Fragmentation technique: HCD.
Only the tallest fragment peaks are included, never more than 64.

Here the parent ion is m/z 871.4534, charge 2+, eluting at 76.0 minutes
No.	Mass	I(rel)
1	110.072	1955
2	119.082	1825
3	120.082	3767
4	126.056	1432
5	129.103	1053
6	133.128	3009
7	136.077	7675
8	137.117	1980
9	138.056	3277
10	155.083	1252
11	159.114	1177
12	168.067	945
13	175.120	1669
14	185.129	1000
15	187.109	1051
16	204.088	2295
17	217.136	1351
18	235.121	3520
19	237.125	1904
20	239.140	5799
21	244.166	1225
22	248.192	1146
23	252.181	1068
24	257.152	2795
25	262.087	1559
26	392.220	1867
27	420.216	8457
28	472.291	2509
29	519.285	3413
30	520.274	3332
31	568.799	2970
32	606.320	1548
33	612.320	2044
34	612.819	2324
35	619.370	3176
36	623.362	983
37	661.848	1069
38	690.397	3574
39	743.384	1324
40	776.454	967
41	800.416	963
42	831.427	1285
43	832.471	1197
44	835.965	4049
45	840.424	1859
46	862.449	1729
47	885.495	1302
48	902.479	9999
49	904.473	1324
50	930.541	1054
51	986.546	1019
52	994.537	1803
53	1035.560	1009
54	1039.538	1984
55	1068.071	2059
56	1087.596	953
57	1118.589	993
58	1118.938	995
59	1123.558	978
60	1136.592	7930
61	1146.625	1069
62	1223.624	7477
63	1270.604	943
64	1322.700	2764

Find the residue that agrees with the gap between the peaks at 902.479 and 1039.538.
The separation is 137.059, consistent with histidine (H) at residue mass 137.059.

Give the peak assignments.
110.07  H immonium
120.08  F immonium
136.08  Y immonium
159.11  int VS-CO
175.12  y1+
187.11  int VS
235.12  int PH
239.14  b2-H2O+
257.15  b2+
392.22  a3+
420.22  b3+
472.29  y4+
519.29  b4+
520.27  y9++
568.80  y10++
606.32  b5+
612.32  y11++
612.82  y11++ isotope
661.85  y12++
690.40  y6+
743.38  y13++
840.42  b7+
862.45  precursor-H2O++
902.48  y8+
1039.54  y9+
1118.59  y10-H2O+
1123.56  b10+
1136.59  y10+
1223.62  y11+
1322.70  y12+

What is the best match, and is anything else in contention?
{"[Acetyl]-TLYVSPHPDAFPSLR": "99%"}

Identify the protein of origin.
Valine--tRNA ligase (VARS1, P26640), residues 3 to 17.